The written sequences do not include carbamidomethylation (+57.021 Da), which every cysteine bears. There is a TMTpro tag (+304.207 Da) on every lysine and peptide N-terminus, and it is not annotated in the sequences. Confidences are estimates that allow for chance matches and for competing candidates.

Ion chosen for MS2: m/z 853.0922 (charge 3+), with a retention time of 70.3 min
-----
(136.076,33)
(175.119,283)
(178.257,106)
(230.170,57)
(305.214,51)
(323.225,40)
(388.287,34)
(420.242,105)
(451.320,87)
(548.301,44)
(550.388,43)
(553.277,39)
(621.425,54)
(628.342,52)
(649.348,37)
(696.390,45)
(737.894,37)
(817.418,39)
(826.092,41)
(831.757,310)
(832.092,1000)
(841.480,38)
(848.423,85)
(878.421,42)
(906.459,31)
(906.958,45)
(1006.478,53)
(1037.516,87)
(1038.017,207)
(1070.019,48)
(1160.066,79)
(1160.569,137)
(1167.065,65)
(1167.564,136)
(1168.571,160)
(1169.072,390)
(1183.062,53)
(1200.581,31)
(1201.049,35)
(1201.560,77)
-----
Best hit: DLYANTVLSGGTTM[Oxidation]YPGIADR plus a sodium ion in place of a proton (+21.982 Da), site not determined - outside chance; alternatively DLYANTVLSGGTTM[Oxidation]YPGLADR, carrying a sodium ion in place of a proton (+21.982 Da) at an undetermined site - outside chance; alternatively DLYANTVLSGGTTMYP[Oxidation]GIADR and a sodium ion in place of a proton (+21.982 Da), position not fixed by the fragments - outside chance
Neutral mass: 2556.255 Da
Fragment matches (top candidate):
y1	175.119
y5	553.277
b1	420.242
b3	696.390
precursor-CH4SO+++	831.757
imm. Y	136.076
cleaved tag	305.214

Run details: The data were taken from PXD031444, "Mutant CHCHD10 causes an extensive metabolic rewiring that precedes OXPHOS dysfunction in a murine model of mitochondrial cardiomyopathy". The sample comes from Mus musculus. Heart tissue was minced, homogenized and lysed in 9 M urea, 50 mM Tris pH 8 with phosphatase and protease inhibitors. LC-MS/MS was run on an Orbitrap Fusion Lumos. Conditions of this sample: material: heart. The peptides come from proteins digested with trypsin. Mass spectrometer Orbitrap Fusion Lumos, fragmentation HCD.